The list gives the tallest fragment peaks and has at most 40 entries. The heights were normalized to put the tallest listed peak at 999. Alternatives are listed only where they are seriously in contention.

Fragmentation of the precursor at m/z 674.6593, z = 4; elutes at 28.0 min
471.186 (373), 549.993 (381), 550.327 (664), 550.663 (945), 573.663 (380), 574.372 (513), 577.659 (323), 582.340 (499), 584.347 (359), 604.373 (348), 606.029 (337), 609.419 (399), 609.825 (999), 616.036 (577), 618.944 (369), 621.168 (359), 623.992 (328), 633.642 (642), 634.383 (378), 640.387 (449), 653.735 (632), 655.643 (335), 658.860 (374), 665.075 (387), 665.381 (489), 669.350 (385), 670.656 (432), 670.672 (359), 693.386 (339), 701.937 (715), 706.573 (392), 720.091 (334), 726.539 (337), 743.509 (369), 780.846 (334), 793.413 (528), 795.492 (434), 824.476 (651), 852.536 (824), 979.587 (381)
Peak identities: 640.387 (y5), 852.536 (y7 +IV), 471.186 (b4), 824.476 (b15^2), 549.993 (b15^3), 582.340 (b16^3 +P), 793.413 (b7-H2O), 550.327 (b15^3 M+1), 550.663 (b15^3 M+2)
Candidates: {"SGYYKVLGKGKLPKQPVIVKAKFF": "tentative, 60%"}
Measured neutral mass: 2694.608 Da

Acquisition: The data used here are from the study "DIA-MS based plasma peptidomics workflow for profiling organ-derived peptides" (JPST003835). In terms of species, the sample is from Mus musculus. Which protease was used? None; the peptides were measured undigested. These spectra were measured on timsTOF HT.